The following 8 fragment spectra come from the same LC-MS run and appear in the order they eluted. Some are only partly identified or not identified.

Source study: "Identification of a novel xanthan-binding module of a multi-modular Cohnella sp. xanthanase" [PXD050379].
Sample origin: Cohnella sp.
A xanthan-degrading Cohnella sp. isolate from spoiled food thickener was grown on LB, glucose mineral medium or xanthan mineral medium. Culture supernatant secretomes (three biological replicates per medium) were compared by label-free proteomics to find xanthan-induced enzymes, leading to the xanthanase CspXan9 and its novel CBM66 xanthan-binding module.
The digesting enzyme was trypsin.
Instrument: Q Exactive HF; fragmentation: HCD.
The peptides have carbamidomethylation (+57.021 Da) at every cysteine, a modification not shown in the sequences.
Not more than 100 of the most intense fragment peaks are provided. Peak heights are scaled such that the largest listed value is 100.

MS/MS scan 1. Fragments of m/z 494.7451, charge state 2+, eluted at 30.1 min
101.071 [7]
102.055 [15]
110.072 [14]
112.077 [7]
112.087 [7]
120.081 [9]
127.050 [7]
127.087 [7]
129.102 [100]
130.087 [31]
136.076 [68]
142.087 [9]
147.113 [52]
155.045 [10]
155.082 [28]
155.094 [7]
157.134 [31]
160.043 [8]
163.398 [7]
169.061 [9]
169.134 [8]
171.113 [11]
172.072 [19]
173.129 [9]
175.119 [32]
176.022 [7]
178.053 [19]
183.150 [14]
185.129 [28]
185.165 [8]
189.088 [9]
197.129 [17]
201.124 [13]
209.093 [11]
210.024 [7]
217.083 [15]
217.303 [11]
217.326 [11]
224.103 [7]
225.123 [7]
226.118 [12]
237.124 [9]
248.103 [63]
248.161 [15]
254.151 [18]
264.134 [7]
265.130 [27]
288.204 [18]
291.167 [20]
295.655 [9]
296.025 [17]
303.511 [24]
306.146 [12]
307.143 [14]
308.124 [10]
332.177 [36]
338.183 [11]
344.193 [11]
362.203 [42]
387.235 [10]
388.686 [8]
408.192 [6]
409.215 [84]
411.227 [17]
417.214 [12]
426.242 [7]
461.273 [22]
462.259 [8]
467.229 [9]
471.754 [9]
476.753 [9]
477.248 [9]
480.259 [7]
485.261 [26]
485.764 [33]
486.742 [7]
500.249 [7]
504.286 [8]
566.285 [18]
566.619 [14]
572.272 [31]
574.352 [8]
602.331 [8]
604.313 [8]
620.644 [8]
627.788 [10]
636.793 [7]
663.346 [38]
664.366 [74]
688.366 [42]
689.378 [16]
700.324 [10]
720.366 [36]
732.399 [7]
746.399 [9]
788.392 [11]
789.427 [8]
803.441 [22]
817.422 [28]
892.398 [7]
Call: GNPGPVEYR
ID confidence: 95%
Identified fragments:
immonium E	102.055
immonium R-NH3	112.087
immonium Y	136.076
b2-NH3+	155.045
b2+	172.072
y1+	175.119
int. GPV	254.151
y5++	332.177
y2+	338.183
y7++	409.215
y3+	467.229
y5+	663.346
y6+	720.366
y7+	817.422

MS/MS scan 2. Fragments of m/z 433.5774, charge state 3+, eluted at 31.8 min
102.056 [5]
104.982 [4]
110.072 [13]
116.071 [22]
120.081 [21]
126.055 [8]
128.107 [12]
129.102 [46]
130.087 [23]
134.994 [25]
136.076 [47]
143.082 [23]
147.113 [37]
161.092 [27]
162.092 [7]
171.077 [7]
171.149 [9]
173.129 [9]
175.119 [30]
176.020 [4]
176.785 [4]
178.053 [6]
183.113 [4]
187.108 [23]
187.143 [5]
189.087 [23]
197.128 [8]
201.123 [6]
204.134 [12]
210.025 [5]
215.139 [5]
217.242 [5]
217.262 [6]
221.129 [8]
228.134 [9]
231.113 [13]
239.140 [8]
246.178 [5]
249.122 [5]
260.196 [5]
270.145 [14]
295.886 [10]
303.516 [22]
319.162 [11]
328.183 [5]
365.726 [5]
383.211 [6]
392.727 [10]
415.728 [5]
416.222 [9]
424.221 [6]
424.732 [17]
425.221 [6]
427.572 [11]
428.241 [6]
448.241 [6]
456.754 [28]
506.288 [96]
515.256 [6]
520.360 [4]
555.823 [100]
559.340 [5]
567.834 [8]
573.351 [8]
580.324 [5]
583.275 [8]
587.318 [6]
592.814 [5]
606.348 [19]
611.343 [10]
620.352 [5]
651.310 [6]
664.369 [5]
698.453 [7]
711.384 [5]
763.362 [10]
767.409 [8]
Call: STVVQIRPQDR
ID confidence: 98%
Identified fragments:
a2+	161.092
b2-H2O+	171.077
y1+	175.119
b2+	189.087
b3-H2O+	270.145
y6++	392.727
parent-H2O+++	427.572
y7-NH3++	448.241
y7++	456.754
y8++	506.288
y4+	515.256
y9++	555.823
y10++	606.348
b6-NH3+	611.343

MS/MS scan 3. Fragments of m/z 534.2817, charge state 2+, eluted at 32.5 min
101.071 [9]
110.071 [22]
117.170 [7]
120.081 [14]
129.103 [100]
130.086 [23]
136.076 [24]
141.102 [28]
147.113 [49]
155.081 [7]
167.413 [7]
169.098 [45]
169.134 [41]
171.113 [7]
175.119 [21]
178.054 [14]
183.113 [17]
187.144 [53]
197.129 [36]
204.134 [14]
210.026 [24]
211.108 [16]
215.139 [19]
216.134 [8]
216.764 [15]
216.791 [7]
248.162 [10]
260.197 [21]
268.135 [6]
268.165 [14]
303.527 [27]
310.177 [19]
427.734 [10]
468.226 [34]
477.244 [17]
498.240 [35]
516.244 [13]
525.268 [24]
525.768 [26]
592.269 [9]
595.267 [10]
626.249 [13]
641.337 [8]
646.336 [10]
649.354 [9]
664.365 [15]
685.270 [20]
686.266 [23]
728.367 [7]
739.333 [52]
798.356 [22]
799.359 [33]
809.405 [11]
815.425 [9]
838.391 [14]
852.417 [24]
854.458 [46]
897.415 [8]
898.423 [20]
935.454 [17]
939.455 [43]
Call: KSLFDSNTR
ID confidence: 90%
Identified fragments:
immonium F	120.081
y1+	175.119
b2+	216.134
y4+	477.244
parent-H2O++	525.268
parent-NH3++	525.768
y5+	592.269
y6+	739.333
y7+	852.417
y8+	939.455

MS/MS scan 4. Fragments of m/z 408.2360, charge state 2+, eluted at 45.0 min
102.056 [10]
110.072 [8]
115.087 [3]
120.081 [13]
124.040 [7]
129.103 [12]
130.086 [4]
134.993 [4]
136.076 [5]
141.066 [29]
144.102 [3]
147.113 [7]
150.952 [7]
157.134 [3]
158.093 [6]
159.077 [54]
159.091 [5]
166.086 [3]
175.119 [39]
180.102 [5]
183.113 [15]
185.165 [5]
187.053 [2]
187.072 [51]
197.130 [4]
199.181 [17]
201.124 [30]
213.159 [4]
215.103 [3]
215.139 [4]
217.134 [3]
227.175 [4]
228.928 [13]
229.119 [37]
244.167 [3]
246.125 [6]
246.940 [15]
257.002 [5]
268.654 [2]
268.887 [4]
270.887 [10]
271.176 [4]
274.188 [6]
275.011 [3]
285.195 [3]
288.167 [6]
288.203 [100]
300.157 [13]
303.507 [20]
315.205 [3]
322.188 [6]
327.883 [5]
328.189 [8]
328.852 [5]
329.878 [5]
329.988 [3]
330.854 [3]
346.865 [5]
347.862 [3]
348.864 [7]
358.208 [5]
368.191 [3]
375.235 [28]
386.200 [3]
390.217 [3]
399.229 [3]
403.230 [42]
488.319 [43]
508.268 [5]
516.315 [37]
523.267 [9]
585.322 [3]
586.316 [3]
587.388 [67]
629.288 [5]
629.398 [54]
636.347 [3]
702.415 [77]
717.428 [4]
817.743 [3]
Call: GELIDIR
ID confidence: 80%
Identified fragments:
immonium E	102.056
y1-NH3+	158.093
a2+	159.077
y1+	175.119
b2+	187.072
y2-NH3+	271.176
y2+	288.203
b3+	300.157
y5++	315.205
y3-NH3+	386.200
parent-H2O++	399.229
y3+	403.230
y4+	516.315
y5+	629.398

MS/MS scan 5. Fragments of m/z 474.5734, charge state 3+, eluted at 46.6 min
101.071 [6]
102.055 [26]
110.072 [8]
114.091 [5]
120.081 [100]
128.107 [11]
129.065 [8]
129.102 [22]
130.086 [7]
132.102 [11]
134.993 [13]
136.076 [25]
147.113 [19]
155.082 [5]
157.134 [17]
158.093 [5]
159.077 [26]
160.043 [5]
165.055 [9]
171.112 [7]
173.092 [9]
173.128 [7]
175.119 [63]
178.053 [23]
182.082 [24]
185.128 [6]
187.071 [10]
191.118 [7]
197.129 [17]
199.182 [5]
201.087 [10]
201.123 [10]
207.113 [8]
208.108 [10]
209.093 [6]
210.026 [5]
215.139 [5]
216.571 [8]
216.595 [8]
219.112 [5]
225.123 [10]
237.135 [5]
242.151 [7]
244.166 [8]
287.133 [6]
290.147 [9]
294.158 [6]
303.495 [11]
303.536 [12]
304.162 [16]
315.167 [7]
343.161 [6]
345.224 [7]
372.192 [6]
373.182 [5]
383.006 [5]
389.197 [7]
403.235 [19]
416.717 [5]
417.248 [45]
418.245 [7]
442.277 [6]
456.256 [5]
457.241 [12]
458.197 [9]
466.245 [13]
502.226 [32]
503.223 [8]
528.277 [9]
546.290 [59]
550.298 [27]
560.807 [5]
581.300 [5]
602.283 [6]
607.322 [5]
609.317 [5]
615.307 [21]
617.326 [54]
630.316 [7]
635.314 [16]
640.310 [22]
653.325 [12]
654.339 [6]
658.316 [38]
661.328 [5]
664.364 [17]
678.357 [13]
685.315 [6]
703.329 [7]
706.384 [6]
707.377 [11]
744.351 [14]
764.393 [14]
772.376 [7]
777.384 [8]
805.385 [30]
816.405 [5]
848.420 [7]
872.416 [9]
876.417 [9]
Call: DADRLSFAEIER
ID confidence: 99%
Identified fragments:
immonium E	102.055
immonium F	120.081
y1-NH3+	158.093
a2+	159.077
y1+	175.119
b2+	187.071
y2-NH3+	287.133
y2+	304.162
y3+	417.248
int. ADRL	456.256
b4+	458.197
y4-H2O+	528.277
y4+	546.290
y9++	560.807
y10-H2O++	609.317
y5+	617.326
b6-H2O+	640.310
b6+	658.316
y6+	764.393
a7+	777.384
b7+	805.385
b8+	876.417

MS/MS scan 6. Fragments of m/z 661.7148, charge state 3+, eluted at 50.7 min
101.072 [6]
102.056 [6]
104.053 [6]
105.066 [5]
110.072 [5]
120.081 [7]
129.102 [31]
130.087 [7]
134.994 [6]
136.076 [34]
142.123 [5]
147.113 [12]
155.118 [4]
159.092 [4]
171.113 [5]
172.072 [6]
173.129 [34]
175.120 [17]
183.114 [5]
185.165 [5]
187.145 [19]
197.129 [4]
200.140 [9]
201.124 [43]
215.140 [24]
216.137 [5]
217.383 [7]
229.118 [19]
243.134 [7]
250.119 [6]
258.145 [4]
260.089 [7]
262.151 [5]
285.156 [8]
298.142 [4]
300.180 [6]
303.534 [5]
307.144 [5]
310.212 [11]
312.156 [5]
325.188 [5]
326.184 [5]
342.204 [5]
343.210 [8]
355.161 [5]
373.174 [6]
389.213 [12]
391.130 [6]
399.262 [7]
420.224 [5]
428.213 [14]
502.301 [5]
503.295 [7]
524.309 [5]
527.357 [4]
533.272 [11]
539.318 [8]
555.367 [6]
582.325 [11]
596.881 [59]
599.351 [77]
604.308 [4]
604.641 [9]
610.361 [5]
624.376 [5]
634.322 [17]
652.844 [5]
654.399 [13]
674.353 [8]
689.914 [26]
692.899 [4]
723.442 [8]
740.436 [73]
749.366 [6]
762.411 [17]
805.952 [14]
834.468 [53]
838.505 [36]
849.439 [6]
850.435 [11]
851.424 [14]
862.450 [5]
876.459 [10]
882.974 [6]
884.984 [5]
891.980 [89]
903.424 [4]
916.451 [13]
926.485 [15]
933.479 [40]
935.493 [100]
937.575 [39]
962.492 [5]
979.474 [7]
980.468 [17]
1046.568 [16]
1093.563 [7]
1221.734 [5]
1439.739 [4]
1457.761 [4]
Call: unassigned

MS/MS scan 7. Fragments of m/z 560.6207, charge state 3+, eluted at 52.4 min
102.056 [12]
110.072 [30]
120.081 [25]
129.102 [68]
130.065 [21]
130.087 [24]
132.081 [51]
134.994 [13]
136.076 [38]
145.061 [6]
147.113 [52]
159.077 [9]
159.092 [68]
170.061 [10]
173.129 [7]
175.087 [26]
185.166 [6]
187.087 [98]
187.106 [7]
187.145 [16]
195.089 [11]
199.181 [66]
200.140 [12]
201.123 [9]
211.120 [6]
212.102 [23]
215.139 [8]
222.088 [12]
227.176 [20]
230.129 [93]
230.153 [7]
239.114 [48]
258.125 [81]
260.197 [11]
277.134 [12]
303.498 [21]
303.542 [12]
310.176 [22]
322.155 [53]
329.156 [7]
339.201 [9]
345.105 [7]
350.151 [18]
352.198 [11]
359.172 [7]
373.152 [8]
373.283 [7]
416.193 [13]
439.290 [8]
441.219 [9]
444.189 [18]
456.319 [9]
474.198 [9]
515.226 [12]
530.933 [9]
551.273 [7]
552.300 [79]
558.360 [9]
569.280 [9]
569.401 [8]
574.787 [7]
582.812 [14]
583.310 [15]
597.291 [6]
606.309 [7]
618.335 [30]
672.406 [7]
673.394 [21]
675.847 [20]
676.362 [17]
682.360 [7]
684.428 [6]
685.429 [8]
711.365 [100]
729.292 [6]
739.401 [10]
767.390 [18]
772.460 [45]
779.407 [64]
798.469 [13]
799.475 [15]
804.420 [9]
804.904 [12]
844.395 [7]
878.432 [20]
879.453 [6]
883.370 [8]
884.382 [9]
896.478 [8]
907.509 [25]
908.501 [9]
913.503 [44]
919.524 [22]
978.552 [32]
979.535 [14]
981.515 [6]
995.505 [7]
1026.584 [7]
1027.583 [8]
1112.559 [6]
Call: no confident match

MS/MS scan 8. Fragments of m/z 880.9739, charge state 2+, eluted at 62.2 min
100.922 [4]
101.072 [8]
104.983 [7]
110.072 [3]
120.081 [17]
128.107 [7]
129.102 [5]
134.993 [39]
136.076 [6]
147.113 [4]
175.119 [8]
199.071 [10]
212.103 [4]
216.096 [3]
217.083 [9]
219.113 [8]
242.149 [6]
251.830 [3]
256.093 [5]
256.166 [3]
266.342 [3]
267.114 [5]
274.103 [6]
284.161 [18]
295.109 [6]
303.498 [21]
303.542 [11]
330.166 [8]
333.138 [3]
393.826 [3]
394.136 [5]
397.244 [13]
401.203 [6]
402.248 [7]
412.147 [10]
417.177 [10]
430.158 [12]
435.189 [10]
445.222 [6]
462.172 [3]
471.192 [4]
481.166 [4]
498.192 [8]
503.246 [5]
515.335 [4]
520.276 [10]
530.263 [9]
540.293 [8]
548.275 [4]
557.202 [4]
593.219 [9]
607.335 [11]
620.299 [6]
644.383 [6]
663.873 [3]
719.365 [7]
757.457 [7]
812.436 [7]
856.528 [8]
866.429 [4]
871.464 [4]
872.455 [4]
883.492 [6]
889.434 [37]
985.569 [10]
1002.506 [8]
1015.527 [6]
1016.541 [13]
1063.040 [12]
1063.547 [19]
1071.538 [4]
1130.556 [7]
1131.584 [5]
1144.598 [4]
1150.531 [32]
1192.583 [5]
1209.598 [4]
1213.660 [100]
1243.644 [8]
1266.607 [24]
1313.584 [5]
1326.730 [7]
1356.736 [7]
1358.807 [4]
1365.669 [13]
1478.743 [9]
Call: FASELPMEVIEIGAVR
ID confidence: 90%
Identified fragments:
immonium F	120.081
y1+	175.119
b2+	219.113
int. IGA	242.149
int. SEL	330.166
int. ASEL	401.203
y4+	402.248
b4-H2O+	417.177
b4+	435.189
y5+	515.335
a5+	520.276
b5-H2O+	530.263
b5+	548.275
y11++	607.335
y6+	644.383
y12++	663.873
y7+	757.457
y8+	856.528
parent-NH3++	872.455
y9+	985.569
y11+	1213.660
y12+	1326.730